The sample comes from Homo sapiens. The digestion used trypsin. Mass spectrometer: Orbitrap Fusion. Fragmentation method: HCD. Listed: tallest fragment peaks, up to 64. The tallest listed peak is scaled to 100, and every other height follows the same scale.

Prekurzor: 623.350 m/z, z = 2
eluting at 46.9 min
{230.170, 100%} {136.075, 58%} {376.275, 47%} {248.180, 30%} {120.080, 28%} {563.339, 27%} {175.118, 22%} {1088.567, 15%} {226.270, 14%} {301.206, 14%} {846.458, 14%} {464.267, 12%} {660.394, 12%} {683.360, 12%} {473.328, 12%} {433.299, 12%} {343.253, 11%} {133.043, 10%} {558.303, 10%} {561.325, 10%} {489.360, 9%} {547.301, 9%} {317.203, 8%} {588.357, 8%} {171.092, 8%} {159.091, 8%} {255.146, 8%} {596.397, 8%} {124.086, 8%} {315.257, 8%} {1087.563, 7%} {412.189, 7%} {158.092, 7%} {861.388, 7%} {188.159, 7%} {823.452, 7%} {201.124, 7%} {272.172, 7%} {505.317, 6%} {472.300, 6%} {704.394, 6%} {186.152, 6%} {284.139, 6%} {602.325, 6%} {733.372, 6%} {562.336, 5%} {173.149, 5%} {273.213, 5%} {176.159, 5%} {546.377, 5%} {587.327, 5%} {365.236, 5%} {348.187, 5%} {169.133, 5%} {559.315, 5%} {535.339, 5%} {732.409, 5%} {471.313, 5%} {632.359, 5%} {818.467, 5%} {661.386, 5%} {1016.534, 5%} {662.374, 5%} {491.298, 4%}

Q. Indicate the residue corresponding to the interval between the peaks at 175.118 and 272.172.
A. A difference of 97.054 is observed; it matches proline (P), residue mass 97.053.

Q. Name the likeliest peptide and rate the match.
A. [+229.1629]-SFVPWQPR - 99%

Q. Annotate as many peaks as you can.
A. immonium F (120.08), y_1-NH3 (158.09), immonium W (159.09), y_1 (175.12), whole tag (230.17), y_2-NH3 (255.15), y_2 (272.17), b_1 (317.20), b_2 (464.27), a_3 (535.34), b_3 (563.34), b_4 (660.39), y_5 (683.36), b_5 (846.46)

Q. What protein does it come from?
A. DNA ligase 4 (LIG4, P49917), residues 734 to 741.

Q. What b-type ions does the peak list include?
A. b1, b2, b3, b4 and b5.

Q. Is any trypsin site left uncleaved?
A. Missed sites: 0.

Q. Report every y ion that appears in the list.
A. y1, y2 and y5.